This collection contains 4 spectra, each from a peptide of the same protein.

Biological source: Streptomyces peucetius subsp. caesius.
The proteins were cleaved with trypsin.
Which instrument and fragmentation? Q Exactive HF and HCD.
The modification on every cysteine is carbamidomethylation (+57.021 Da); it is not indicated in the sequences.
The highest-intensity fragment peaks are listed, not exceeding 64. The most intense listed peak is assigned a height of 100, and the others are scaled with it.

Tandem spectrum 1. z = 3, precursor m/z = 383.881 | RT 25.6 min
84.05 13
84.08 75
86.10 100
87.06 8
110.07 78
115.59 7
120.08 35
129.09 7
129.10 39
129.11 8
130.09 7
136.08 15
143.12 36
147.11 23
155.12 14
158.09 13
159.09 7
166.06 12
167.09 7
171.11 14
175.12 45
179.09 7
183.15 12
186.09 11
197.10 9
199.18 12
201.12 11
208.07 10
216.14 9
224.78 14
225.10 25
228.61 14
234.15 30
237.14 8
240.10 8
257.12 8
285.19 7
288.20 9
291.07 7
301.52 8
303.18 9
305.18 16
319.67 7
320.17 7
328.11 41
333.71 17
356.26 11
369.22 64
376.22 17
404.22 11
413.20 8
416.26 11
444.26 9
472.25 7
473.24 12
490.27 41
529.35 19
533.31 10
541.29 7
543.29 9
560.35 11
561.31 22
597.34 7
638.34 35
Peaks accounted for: 147.11 (y1 +K) | 234.15 (y2 +S) | 305.18 (y3 +A) | 376.22 (y4 +A) | 490.27 (b4) | 561.31 (b5 +A) | 129.10 (y1-H2O) | 130.09 (y1-NH3) | 216.14 (y2-H2O) | 472.25 (b4-H2O) | 473.24 (b4-NH3) | 543.29 (b5-H2O) | 533.31 (a5) | 84.08 (immonium K-NH3) | 87.06 (immonium N) | 120.08 (immonium F)
Best candidate: KVFDAVNAASK - 0.99

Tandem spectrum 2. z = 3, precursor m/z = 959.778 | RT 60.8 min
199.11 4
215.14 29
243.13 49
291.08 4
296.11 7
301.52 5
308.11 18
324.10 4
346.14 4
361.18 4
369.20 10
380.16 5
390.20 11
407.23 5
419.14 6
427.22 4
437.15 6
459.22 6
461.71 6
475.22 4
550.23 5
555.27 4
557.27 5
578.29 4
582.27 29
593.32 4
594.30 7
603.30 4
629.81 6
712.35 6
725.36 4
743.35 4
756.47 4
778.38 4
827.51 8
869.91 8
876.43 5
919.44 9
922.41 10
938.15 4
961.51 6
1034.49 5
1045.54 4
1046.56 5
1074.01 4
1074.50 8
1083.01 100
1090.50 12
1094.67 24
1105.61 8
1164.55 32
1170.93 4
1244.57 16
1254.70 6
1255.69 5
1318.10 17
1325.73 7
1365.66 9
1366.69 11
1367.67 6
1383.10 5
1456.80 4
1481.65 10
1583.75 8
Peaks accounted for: 582.27 (y4) | 922.41 (y7 +PQD) | 461.71 (y7++) | 1090.50 (y9 +PA) | 1481.65 (y12 +PYM) | 869.91 (y14++ +TR) | 919.44 (y15++ +V) | 1034.49 (y17++ +TE) | 1083.01 (y18++ +P) | 1164.55 (y19++ +Y) | 1244.57 (y20++ +C) | 1318.10 (y21++ +F) | 243.13 (b2 +IE) | 390.20 (b3 +F) | 550.23 (b4 +C) | 1074.01 (y18-H2O++) | 1074.50 (y18-NH3++) | 215.14 (a2) | 199.11 (int. PT) | 296.11 (int. CY-CO) | 308.11 (int. FC) | 324.10 (int. CY) | 419.14 (int. EFC-H2O) | 427.22 (int. PTEV) | 437.15 (int. EFC)
Best candidate: IEFCYPTEVTRPYMPAPQDMFER - 0.99
Probably co-isolated: GHRIEPGEIESAFMACPGIAQAAVLVR, 3+, precursor 960.50. Ions: 593.32 (b5) | 756.47 (y7) | 827.51 (y8) | 876.43 (b8) | 1094.67 (y11) | 1254.70 (y12)

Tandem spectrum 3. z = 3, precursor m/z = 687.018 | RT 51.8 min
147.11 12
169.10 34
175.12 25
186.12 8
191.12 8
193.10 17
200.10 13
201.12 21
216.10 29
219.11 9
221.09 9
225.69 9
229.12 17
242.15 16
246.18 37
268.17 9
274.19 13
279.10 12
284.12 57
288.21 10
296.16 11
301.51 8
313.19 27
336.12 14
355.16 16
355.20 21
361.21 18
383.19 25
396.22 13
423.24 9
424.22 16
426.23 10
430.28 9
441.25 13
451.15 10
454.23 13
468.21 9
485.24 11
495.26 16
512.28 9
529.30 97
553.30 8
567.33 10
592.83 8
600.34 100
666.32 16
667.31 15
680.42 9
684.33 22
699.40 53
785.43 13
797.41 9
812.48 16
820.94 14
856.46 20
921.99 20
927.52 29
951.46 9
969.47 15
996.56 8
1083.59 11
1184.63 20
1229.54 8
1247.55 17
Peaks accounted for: 147.11 (y1 +K) | 246.18 (y2 +V) | 361.21 (y3 +D) | 529.30 (y5 +PA) | 600.34 (y6 +A) | 699.40 (y7 +V) | 812.48 (y8 +L) | 927.52 (y9 +D) | 200.10 (b2 +QA) | 313.19 (b3 +L) | 441.25 (b4 +Q) | 512.28 (b5 +A) | 684.33 (b7 +GD) | 797.41 (b8 +I) | 969.47 (b10 +DG) | 1247.55 (b12 +YD) | 296.16 (b3-NH3) | 423.24 (b4-H2O) | 424.22 (b4-NH3) | 495.26 (b5-NH3) | 666.32 (b7-H2O) | 667.31 (b7-NH3) | 951.46 (b10-H2O) | 1229.54 (b12-H2O) | 169.10 (int. AP) | 193.10 (int. GY-CO) | 201.12 (int. DI-CO) | 221.09 (int. GY) | 229.12 (int. DI) | 242.15 (int. LQ) | 268.17 (int. VAP) | 279.10 (int. YD) | 284.12 (int. PAD) | 336.12 (int. DGY) | 355.16 (int. APAD) | 383.19 (int. PADV) | 451.15 (int. DGYD)
Best candidate: QALQAGDIDGYDLVAPADVK - 0.99
Probably co-isolated: FAYPAINVTSSQTLHAALR, 3+, precursor 687.37. Ions: 175.12 (y1) | 219.11 (b2) | 430.28 (y4) | 680.42 (y6) | 996.56 (y9) | 1083.59 (y10) | 1184.63 (y11)

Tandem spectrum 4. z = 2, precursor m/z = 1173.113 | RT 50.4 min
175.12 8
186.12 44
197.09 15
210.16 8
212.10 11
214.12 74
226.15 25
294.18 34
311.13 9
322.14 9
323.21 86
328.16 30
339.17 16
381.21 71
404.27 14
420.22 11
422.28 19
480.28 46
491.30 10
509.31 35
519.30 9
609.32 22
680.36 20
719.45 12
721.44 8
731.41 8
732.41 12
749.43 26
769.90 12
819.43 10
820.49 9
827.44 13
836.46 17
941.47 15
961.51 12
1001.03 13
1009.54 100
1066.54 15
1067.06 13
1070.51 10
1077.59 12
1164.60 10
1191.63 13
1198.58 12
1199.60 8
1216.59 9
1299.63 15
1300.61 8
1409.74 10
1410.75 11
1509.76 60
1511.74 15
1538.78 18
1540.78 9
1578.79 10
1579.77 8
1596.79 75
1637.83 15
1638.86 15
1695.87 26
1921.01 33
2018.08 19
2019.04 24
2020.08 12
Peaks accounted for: 294.18 (y2 +FK) | 381.21 (y3 +S) | 480.28 (y4 +V) | 609.32 (y5 +E) | 680.36 (y6 +A) | 827.44 (y7 +F) | 941.47 (y8 +N) | 1070.51 (y9 +E) | 1198.58 (y10 +Q) | 1299.63 (y11 +T) | 1509.76 (y13 +PL) | 1596.79 (y14 +S) | 1695.87 (y15 +V) | 1921.01 (y17 +PK) | 2018.08 (y18 +P) | 1009.54 (y18++) | 214.12 (b2 +NV) | 328.16 (b3 +N) | 749.43 (b7) | 836.46 (b8 +S) | 1578.79 (y14-H2O) | 1579.77 (y14-NH3) | 1001.03 (y18-NH3++) | 197.09 (b2-NH3) | 311.13 (b3-NH3) | 731.41 (b7-H2O) | 732.41 (b7-NH3) | 819.43 (b8-NH3) | 186.12 (a2) | 1164.60 (p-NH3++) | 212.10 (int. NP) | 226.15 (int. PK) | 323.21 (int. PPK) | 422.28 (int. PPKV) | 509.31 (int. PPKVS)
Best candidate: NVNPPKVSPLTQENFAEVSFK - 0.99

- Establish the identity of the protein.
  ABC transporter substrate-binding protein (OGH68_25845, A0ABY6IC16).

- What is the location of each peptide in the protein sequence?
  QALQAGDIDGYDLVAPADVK (279-298), IEFCYPTEVTRPYMPAPQDMFER (397-419), KVFDAVNAASK (486-496), NVNPPKVSPLTQENFAEVSFK (535-555).

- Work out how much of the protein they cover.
  In residues: 75 of 555, or 14%.